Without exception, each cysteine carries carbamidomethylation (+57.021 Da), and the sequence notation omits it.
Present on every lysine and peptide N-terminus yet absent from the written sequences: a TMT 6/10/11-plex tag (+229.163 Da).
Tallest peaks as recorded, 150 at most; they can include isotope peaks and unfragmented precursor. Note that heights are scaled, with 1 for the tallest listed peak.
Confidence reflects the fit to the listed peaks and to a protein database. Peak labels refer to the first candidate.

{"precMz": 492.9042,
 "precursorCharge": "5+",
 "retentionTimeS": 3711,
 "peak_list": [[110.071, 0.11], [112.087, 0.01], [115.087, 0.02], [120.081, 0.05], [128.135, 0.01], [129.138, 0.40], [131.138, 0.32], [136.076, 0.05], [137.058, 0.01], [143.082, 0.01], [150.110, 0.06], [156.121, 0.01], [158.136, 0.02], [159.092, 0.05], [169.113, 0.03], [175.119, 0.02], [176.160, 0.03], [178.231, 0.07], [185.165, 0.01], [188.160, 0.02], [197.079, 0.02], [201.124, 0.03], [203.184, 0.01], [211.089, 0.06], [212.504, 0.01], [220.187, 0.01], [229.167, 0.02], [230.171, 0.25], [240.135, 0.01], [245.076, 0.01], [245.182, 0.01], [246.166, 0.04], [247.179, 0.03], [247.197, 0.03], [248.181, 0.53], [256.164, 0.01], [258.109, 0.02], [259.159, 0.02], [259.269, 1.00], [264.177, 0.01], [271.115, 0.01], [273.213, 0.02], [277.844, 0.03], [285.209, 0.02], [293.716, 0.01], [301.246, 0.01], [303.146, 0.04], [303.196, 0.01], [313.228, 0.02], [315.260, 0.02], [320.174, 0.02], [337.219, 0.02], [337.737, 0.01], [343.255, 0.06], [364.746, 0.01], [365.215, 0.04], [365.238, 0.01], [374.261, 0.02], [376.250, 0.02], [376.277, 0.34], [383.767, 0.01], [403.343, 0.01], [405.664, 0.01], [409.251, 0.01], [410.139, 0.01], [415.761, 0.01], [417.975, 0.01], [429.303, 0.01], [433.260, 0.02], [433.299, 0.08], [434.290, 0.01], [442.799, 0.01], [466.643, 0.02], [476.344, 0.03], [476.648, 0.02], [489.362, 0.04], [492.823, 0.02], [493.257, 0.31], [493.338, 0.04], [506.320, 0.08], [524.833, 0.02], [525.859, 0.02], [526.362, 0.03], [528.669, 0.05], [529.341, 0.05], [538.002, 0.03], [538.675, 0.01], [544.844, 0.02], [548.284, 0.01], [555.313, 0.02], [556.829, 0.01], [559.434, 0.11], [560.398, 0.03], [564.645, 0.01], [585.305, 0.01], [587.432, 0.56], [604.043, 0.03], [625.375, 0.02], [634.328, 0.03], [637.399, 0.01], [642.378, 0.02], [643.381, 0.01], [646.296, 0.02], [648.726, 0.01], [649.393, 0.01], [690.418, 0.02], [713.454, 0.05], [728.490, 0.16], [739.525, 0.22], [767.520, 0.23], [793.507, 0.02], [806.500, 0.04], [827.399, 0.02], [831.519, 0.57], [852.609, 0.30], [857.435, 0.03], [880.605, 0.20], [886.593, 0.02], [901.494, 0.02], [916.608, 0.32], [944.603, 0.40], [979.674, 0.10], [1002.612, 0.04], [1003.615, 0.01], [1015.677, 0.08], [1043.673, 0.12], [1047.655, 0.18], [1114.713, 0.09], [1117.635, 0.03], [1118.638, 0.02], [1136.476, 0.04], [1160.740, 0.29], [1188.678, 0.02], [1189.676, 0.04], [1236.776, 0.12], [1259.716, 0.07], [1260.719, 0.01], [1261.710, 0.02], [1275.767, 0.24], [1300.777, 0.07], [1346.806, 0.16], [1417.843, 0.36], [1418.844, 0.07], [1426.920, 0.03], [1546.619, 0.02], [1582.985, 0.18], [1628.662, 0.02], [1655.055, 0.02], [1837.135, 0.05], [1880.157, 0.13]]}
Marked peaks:
376.277 → y1
489.362 → y2
245.182 → y2++
560.398 → y3
728.490 → y5
364.746 → y5++
442.799 → y6++
1047.655 → y7
1160.740 → y8
1275.767 → y9
1346.806 → y10
1417.843 → y11
587.432 → b1
831.519 → b3
944.603 → b4
1043.673 → b5
1114.713 → b6
1300.777 → b8
434.290 → y6-NH3++
806.500 → y13-H2O++
767.520 → b3-CH4SO
880.605 → b4-CH4SO
979.674 → b5-CH4SO
1236.776 → b8-CH4SO
642.378 → b8-NH3++
559.434 → a1
916.608 → a4
1015.677 → a5
240.135 → int(PAA)
256.164 → int(AAI)
258.109 → int(AAD)
433.260 → int(IYR)
548.284 → int(DIYR)
112.087 → immonium R-NH3
136.076 → immonium Y
230.171 → whole tag
128.135 → tag reporter
129.138 → tag reporter
131.138 → tag reporter
1418.844 → y11 isotope
Top hit: KPM[+15.9949]LVAADIYRPAAIK, probability 99%
Chemical formula: C105[13C]12H197N24[15N]3O27S | Monoisotopic mass: 2459.4907 Da | Matched intensity: 54% | Bonds covered: 13 of 15 | From protein: Signal recognition particle protein (ffh, P37105) | Organism: Bacillus subtilis | Neutral mass: 2459.485 Da | Order not fixed by the main ion series: P2-M3, P12-A13

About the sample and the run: The specimen is from Bacillus subtilis PY79. Sample details: strain: PY79; material: mature spores; extract: high pH reversed-phase peptide fraction; fraction: 8. The peptides come from proteins digested with trypsin. Note that the instrument was Orbitrap Fusion.